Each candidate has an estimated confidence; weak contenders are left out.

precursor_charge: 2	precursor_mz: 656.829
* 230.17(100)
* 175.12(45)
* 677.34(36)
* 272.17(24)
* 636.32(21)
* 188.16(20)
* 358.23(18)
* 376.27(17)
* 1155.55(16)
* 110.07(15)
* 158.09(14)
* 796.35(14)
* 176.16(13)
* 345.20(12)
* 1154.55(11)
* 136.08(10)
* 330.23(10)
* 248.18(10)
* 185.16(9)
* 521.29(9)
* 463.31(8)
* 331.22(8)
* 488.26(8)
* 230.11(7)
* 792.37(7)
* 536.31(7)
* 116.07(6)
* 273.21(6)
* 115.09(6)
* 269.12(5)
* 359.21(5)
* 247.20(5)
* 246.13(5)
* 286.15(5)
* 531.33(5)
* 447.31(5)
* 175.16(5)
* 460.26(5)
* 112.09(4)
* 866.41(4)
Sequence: (+229.16)-QYN(+0.98)C(+57.02)LTQR
Match probability: 0.99
Mods: a TMT 6/10/11-plex tag on the N-terminus, deamidation on N3 and carbamidomethylation on C4; Theoretical neutral mass: 1311.6444 Da; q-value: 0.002; Protein match: Probable U3 small nucleolar RNA-associated protein 11 (UTP11, Q9Y3A2); Residues: 198-205; Organism: Homo sapiens; Neutral mass: 1311.643 Da; Residues the ladder does not order: L5-Q7
Explained peaks:
* 230.17(100) cleaved tag
* 175.12(45) y1+
* 677.34(36) y5+
* 272.17(24) ?
* 636.32(21) b3+
* 188.16(20) ?
* 358.23(18) b1+
* 376.27(17) ?
* 1155.55(16) ?
* 110.07(15) ?
* 158.09(14) y1-NH3+
* 796.35(14) b4+
* 176.16(13) ?
* 345.20(12) ?
* 1154.55(11) ?
* 136.08(10) Imm-Y
* 330.23(10) a1+
* 248.18(10) ?
* 185.16(9) ?
* 521.29(9) b2+
* 463.31(8) ?
* 331.22(8) ?
* 488.26(8) ?
* 230.11(7) ?
* 792.37(7) y6+
* 536.31(7) ?
* 116.07(6) ?
* 273.21(6) ?
* 115.09(6) ?
* 269.12(5) ?
* 359.21(5) ?
* 247.20(5) ?
* 246.13(5) ?
* 286.15(5) y2-NH3+
* 531.33(5) ?
* 447.31(5) ?
* 175.16(5) ?
* 460.26(5) ?
* 112.09(4) Imm-R-NH3
* 866.41(4) ?

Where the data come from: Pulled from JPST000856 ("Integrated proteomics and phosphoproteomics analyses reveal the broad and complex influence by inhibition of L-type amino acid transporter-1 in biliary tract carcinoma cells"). organism=Homo sapiens. Experimental condition: strain: KKU-100; material: biliary tract cancer cells; extract: whole proteome. Digested with trypsin. Mass spectrometer used: Q Exactive.